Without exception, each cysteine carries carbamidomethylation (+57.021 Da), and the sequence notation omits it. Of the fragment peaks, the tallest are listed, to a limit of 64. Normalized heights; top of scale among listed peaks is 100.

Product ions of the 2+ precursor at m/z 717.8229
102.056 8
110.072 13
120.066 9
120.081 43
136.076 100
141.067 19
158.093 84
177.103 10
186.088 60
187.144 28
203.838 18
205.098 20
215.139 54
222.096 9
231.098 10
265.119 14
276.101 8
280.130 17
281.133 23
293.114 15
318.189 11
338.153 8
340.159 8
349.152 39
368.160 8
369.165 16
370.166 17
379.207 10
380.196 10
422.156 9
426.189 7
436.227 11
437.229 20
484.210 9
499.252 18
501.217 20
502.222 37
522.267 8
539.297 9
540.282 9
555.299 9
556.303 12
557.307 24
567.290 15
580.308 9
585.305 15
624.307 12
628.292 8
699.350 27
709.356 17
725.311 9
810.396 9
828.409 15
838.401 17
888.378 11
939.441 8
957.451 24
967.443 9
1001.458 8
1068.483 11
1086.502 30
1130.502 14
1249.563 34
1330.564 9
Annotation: 120.066: y1 | 499.252: y4 | 628.292: y5 | 828.409: y7 | 957.451: y8 | 1086.502: y9 | 1249.563: y10 | 186.088: b2 | 349.152: b3 | 102.056: y1-18 | 231.098: y2-18 | 810.396: y7-18 | 939.441: y8-18 | 1068.483: y9-18 | 158.093: a2 | 380.196: internal LEH | 422.156: internal YEE | 110.072: imm. H | 136.076: imm. Y
Peptide: NAYEESLEHLET
Conf.: secure, 99%
Modifications: none | Cleavages seen: 7 of 11 | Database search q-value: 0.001 | Cleavage: one end was not made by the enzyme | Order not shown by the fragments: N1-A2, S6-L7, H9-E11

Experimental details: The biological material was derived from Homo sapiens. Sample details: run type: pooled QC; method: Q Exactive HF-X, label-free data-dependent acquisition, unfractionated. For digestion, trypsin was used. Fragmentation = HCD.